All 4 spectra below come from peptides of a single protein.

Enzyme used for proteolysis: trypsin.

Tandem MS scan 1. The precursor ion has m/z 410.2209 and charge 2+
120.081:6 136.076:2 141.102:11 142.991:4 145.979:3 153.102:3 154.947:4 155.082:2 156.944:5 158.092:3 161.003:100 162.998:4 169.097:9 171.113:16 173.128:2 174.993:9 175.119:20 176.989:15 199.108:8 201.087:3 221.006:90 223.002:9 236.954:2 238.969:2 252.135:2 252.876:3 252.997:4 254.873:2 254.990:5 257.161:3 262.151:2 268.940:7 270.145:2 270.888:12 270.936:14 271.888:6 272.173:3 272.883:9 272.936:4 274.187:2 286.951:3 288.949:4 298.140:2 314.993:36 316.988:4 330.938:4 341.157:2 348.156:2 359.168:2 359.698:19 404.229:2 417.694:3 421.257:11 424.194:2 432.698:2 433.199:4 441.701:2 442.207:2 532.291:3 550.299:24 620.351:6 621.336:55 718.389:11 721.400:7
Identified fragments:
y1+ +R: 175.119
y2+ +V: 274.187
y3+ +F: 421.257
y4+ +E: 550.299
y5+ +A: 621.336
y6+ +P: 718.389
y6++: 359.698
b2+ +TP: 199.108
b3+ +A: 270.145
y1-NH3+: 158.092
y2-NH3+: 257.161
y3-NH3+: 404.229
y4-H2O+: 532.291
b3-H2O+: 252.135
a2+: 171.113
internal PAE: 298.140
internal AEF: 348.156
immonium F: 120.081
Putative IDs:
* TPAEFVR (prob. 99%)

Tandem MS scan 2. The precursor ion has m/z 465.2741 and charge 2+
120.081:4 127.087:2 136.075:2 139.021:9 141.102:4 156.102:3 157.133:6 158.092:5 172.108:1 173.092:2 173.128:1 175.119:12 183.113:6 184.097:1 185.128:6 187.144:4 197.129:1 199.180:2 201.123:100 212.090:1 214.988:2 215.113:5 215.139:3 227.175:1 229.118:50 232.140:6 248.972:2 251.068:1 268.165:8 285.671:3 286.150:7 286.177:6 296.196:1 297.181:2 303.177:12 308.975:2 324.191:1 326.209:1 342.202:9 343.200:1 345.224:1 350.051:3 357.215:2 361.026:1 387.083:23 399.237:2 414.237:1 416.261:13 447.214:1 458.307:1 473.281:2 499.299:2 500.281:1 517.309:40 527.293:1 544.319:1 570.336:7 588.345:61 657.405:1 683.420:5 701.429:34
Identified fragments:
y1+ +R: 175.119
y2+ +G: 232.140
y3+ +A: 303.177
y4+ +L: 416.261
y5+ +T: 517.309
y6+ +A: 588.345
y7+ +L: 701.429
b2+ +DL: 229.118
b3+ +L: 342.202
y1-NH3+: 158.092
y2-NH3+: 215.113
y3-NH3+: 286.150
y4-NH3+: 399.237
y5-H2O+: 499.299
y5-NH3+: 500.281
y6-H2O+: 570.336
y6-H2O++: 285.671
y7-H2O+: 683.420
b3-H2O+: 324.191
a2+: 201.123
internal LA-CO: 157.133
internal AT: 173.092
internal LA: 185.128
internal TL-CO: 187.144
internal TL-H2O: 197.129
internal LL-CO: 199.180
internal TL: 215.139
internal LL: 227.175
internal LAT-H2O: 268.165
internal LAT: 286.177
internal ATLA: 357.215
Putative IDs:
* DLLATLAGR (prob. 99%)

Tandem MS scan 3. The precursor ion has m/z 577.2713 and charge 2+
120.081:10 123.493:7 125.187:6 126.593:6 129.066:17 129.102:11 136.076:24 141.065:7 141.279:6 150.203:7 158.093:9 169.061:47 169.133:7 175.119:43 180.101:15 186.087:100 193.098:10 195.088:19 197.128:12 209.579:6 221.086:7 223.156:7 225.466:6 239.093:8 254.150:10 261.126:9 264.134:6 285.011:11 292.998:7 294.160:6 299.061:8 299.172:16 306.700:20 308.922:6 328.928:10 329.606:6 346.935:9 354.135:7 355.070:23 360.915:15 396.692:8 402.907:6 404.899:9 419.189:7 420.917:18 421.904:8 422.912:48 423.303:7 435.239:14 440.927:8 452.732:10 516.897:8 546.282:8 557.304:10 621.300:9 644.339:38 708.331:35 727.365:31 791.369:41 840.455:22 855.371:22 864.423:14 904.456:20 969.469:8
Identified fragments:
y1+ +R: 175.119
y3+ +M(ox)L: 435.239
y5+ +GE: 621.300
y6+ +S: 708.331
y7+ +M(ox): 855.371
b2+ +GQ: 186.087
b3+ +I: 299.172
y5-CH4SO+: 557.304
y6-CH4SO+: 644.339
y7-CH4SO+: 791.369
y8-CH4SO+: 904.456
b2-NH3+: 169.061
a2+: 158.093
Putative IDs:
* GQIM(ox)SGEM(ox)LR (prob. 99%)

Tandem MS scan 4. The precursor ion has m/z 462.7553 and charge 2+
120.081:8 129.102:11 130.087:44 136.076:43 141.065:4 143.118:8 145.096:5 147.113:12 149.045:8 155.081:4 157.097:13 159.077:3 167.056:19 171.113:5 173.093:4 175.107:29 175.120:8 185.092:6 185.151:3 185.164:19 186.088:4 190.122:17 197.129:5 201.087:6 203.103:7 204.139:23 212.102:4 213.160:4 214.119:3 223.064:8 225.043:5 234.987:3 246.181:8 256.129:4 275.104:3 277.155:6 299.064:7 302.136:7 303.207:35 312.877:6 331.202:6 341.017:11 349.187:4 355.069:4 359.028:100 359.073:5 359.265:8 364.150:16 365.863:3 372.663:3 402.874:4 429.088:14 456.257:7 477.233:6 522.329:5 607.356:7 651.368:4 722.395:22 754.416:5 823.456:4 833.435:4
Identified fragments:
y1+ +K: 147.113
y2+ +V: 246.181
y3+ +L: 359.265
y4+ +Y: 522.329
y5+ +E: 651.368
y7+ +TA: 823.456
b2+ +TT: 203.103
y1-H2O+: 129.102
y1-NH3+: 130.087
b2-H2O+: 185.092
b3-H2O+: 256.129
a2+: 175.107
internal TAE: 302.136
internal AEY: 364.150
internal AEYL: 477.233
immonium Y: 136.076
Putative IDs:
* TTAEYLVK (prob. 99%)

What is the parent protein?
Acetyl-CoA carboxylase (PTSG_03035, F2U425, Salpingoeca rosetta).